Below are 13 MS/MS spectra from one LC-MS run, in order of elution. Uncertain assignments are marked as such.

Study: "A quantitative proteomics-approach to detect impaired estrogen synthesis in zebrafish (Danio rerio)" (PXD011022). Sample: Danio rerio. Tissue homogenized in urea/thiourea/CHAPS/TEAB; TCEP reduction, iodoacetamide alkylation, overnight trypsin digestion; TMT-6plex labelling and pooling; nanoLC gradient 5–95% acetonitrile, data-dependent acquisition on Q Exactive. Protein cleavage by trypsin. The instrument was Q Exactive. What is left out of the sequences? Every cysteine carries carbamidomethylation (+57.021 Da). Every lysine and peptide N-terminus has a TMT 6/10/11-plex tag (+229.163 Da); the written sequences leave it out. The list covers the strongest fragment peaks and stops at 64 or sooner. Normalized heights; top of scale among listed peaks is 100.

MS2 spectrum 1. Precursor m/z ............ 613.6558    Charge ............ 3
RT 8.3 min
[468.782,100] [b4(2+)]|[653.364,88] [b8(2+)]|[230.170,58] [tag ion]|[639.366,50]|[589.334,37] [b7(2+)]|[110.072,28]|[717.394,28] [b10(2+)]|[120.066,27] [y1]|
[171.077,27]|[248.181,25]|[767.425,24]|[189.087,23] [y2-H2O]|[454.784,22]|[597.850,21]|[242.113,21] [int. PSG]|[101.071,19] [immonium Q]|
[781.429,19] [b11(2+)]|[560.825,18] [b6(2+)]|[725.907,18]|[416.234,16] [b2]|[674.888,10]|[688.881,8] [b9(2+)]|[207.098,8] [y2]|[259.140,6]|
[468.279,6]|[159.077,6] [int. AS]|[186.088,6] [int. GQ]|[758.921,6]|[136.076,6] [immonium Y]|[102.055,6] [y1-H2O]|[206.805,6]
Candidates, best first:
1. GEYKPSGQAGQAST (0.99)
Modified residues: only the fixed ones
Elemental formula: C73[13C]8H129N19[15N]2O27
Mass error: -6.5 ppm
Explained intensity: 66%
Bonds covered: 10 of 13
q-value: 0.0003
Precursor neutral mass: 1837.946 Da

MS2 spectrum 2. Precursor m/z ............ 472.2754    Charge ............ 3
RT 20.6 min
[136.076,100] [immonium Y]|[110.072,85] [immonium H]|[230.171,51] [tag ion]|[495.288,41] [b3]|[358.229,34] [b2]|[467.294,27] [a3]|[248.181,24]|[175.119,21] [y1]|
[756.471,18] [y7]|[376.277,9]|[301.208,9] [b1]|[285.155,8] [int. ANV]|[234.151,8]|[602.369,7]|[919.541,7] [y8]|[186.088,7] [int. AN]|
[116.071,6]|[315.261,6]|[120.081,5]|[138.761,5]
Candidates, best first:
1. AGHYAANVIIR with an M+1 precursor (0.99)
Modified residues: only the fixed ones
Elemental formula: C61[13C]4H105N18[15N]O16
Explained intensity: 85%
Bonds covered: 5 of 10
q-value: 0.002
Precursor neutral mass: 1413.804 Da (M+1 peak)

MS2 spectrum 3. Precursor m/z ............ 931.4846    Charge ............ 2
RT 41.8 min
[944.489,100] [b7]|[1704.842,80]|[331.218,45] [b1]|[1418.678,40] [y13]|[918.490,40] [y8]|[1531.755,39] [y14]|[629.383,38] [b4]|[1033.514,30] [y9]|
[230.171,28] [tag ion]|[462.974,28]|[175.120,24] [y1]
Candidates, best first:
1. TIGQEADIETLTGER (0.90)
Modified residues: only the fixed ones
Elemental formula: C75[13C]4H133N20[15N]O30
Mass error: -4.6 ppm
Explained intensity: 78%
Bonds covered: 6 of 14
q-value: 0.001
Precursor neutral mass: 1860.955 Da

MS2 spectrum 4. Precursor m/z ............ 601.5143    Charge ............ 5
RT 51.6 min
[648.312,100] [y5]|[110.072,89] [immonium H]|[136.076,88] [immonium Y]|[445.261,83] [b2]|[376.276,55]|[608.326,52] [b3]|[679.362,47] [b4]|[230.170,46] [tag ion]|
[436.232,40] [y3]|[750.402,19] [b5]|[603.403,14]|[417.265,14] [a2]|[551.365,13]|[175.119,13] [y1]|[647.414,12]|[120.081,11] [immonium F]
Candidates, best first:
1. NTYAALSVMHSEKLHVDPDNFR with an M+1 precursor (0.90)
Modified residues: only the fixed ones
Elemental formula: C127[13C]8H210N34[15N]2O39S
Explained intensity: 86%
Bonds covered: 7 of 21
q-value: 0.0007
Precursor neutral mass: 3002.535 Da (M+1 peak)

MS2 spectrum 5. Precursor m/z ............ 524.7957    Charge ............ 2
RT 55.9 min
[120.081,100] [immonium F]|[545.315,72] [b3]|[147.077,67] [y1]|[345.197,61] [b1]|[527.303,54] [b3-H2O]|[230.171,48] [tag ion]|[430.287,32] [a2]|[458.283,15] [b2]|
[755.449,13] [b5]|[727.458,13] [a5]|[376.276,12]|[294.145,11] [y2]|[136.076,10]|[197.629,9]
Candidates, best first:
1. DISPIFQ (0.99)
Modified residues: only the fixed ones
Elemental formula: C46[13C]4H78N9[15N]O14
Mass error: -3.3 ppm
Explained intensity: 94%
Bonds covered: 5 of 6
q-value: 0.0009
Precursor neutral mass: 1047.577 Da

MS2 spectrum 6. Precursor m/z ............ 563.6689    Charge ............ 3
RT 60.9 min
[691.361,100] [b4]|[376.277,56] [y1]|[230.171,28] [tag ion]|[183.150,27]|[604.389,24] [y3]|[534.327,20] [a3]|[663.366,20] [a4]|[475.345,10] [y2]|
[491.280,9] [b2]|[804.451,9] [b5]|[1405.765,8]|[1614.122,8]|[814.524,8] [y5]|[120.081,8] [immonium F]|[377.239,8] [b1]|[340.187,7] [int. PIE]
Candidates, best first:
1. FNAEIAPIEVK (0.99)
Modified residues: only the fixed ones
Elemental formula: C73[13C]8H131N15[15N]2O21
Mass error: -3.9 ppm
Explained intensity: 88%
Bonds covered: 8 of 10
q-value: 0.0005
Precursor neutral mass: 1687.985 Da

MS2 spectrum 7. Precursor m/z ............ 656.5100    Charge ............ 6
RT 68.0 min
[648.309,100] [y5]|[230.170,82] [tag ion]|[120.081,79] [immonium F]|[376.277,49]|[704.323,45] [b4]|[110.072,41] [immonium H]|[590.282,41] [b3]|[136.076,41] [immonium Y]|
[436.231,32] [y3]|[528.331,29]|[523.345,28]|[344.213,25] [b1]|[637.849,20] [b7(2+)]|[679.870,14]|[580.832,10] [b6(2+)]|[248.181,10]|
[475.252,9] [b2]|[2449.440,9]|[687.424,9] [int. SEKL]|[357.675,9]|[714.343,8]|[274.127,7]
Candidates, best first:
1. NMDNVKNTYAALSVMHSEKLHVDPDNFR with an M+1 precursor (0.90)
Modified residues: only the fixed ones
Elemental formula: C163[13C]12H277N44[15N]3O51S2
Explained intensity: 77%
Bonds covered: 8 of 27
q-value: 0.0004
Precursor neutral mass: 3933.016 Da (M+1 peak)

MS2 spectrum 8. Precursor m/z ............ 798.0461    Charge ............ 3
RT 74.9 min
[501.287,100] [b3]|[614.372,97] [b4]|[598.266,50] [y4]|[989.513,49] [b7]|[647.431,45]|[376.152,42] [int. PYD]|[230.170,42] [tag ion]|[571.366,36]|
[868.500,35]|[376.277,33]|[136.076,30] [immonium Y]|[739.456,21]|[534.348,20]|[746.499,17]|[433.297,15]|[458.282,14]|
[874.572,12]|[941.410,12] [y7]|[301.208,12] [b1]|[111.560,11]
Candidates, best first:
1. AAEIPYDVQYADIDYMER with an M+1 precursor (0.90)
Modified residues: only the fixed ones
Elemental formula: C104[13C]4H160N23[15N]O35S
Explained intensity: 62%
Bonds covered: 6 of 17
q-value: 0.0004
Precursor neutral mass: 2391.116 Da (M+1 peak)

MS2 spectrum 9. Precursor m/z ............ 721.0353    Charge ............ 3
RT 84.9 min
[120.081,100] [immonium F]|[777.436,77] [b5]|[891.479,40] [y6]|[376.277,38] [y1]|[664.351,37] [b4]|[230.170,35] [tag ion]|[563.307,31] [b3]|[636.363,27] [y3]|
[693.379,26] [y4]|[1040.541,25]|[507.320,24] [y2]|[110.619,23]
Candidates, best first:
1. DAFTLFDETPTGEMK with an M+1 precursor (0.99)
Modified residues: only the fixed ones
Elemental formula: C91[13C]8H152N18[15N]2O31S
Explained intensity: 90%
Bonds covered: 8 of 14
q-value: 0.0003
Precursor neutral mass: 2160.084 Da (M+1 peak)

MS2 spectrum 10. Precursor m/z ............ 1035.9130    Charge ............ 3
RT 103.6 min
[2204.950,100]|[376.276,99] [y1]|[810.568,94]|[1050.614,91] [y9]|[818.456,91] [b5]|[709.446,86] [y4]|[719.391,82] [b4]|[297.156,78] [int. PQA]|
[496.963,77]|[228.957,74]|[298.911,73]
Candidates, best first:
1. DLNFVTISSPLATQIPQAAGAAYAVK with an M+1 precursor (0.60)
Precursor neutral mass: 3104.717 Da (M+1 peak)

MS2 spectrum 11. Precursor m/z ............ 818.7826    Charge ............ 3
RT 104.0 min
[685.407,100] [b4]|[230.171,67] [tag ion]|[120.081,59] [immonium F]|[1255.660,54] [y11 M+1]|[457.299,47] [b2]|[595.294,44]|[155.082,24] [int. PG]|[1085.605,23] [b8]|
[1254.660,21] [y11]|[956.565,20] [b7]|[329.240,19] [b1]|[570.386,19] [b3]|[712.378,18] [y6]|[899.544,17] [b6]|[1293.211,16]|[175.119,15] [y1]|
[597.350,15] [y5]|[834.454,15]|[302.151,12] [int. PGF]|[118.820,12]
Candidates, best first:
1. VQLDLTGELPGFLQDTAHIR with an M+2 precursor (0.99)
Modified residues: only the fixed ones
Elemental formula: C107[13C]4H179N28[15N]O33
Explained intensity: 86%
Bonds covered: 11 of 19
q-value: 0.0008
Precursor neutral mass: 2453.326 Da (M+2 peak)

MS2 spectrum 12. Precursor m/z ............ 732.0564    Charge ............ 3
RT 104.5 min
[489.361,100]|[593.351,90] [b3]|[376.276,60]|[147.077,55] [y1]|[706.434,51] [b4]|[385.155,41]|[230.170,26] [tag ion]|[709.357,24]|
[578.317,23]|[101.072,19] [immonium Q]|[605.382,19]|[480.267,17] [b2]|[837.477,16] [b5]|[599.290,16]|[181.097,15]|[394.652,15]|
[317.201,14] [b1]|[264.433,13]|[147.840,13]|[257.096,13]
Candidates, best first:
1. SYLIMGNSVDLPTLGGSLQ (0.90)
Modified residues: only the fixed ones
Elemental formula: C94[13C]4H161N22[15N]O31S
Mass error: -3.7 ppm
Explained intensity: 45%
Bonds covered: 6 of 18
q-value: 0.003
Precursor neutral mass: 2193.147 Da

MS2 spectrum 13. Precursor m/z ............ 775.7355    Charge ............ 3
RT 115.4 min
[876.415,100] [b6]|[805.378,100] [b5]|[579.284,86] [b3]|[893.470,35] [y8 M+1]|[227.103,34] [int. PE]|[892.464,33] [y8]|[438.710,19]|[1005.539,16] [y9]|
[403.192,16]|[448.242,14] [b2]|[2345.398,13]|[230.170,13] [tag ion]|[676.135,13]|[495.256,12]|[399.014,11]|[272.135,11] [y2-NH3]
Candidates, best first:
1. MSMPEALAASTINAAYALNR with an M+1 precursor (0.90)
Modified residues: only the fixed ones
Elemental formula: C97[13C]4H167N26[15N]O31S2
Explained intensity: 84%
Bonds covered: 6 of 19
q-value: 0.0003
Precursor neutral mass: 2324.185 Da (M+1 peak)